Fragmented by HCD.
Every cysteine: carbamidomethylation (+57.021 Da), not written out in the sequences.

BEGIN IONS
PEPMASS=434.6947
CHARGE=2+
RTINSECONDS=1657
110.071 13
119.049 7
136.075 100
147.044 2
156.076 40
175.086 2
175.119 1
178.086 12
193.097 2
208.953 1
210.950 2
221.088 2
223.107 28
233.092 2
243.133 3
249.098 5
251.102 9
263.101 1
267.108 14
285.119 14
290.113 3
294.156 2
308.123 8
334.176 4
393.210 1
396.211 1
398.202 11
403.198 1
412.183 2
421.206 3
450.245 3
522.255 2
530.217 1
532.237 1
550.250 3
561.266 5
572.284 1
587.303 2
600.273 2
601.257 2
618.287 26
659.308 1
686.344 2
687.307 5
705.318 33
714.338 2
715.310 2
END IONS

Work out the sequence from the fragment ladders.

Precursor record: m/z 434.6947 | charge 2+ | neutral mass 867.375 Da.

y ladder from the C-terminus, baseline water + proton = 19.018:
y1 156.076: +137.058 = H
y2 285.119: +129.043 = E
y3 398.202: +113.083 = L/I
y4 561.266: +163.064 = Y
y5 618.287: +57.021 = G
y6 705.318: +87.031 = S
MH+ - last y ion: 163.06 = Y

b series, read from the N-terminus, beginning at a proton (1.007):
b2 251.102: +250.095 = tentatively S + Y, order unknown
b3 308.123: +57.021 = G

Peptide: YSGYLEH | calculated mass: 867.376 Da. These steps cannot tell L from I.

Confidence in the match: 99%
Peak labels:
156.076: y1+
285.119: y2+
398.202: y3+
561.266: y4+
618.287: y5+
705.318: y6+
251.102: b2+
308.123: b3+
267.108: y2-H2O+
600.273: y5-H2O+
687.307: y6-H2O+
233.092: b2-H2O+
290.113: b3-H2O+
223.107: a2+
243.133: internal LE
334.176: internal GYL
421.206: internal SGYL
110.071: imm. H
136.075: imm. Y